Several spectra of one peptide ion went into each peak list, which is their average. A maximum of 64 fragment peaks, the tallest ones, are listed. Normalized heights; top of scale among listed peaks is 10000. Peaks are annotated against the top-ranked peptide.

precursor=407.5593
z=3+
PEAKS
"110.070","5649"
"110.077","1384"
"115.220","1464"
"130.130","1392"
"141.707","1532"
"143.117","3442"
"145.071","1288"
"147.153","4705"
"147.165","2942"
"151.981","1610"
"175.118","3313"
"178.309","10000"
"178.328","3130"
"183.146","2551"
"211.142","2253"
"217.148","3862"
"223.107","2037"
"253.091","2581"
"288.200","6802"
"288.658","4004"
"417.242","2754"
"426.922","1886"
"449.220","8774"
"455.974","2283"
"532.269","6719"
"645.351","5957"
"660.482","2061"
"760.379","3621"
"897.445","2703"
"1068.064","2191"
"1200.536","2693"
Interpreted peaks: 110.07 -> immonium H | 175.12 -> y1 | 183.15 -> a2 | 211.14 -> b2 | 253.09 -> internal HD | 288.20 -> y2 | 288.66 -> b5 2+ | 417.24 -> y3 | 449.22 -> y7 2+ | 532.27 -> y4 | 645.35 -> y5 | 760.38 -> y6 | 897.45 -> y7
Peptide: PLIHDIDELR, almost certain, 99%
Modified residues: none
Monoisotopic mass: 1219.6561 Da
Share of listed intensity explained: 54%
Species: Escherichia coli
Residues whose order the peaks leave open: P1-L2

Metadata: Source organism: Escherichia coli. Spectra were acquired by HCD fragmentation.